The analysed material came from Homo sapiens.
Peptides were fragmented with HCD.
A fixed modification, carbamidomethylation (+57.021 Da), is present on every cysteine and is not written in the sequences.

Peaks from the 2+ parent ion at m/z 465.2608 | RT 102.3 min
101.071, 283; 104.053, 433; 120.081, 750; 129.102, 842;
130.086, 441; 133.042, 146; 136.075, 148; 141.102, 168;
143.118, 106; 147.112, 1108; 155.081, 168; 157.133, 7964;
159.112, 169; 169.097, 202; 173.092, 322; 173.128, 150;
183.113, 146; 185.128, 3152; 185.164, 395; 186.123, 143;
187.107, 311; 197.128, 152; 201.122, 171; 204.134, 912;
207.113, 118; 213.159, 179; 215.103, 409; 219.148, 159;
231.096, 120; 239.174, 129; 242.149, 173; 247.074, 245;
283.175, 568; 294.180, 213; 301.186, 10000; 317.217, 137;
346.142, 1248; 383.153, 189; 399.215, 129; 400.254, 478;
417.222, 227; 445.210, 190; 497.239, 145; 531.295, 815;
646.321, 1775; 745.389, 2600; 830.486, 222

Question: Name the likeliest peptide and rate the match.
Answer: AIVDMVPGK
Posterior probability: 99%

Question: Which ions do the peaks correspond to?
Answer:
147.11  y1
204.13  y2
301.19  y3
400.25  y4
531.30  y5
646.32  y6
745.39  y7
185.13  b2
129.10  y1-H2O
130.09  y1-NH3
186.12  y2-H2O
187.11  y2-NH3
283.18  y3-H2O
157.13  a2
155.08  PG internal
185.16  IV-CO internal
197.13  VP internal
213.16  IV internal
215.10  VD internal
247.07  DM internal
346.14  VDM internal
445.21  VDMV internal
104.05  immonium M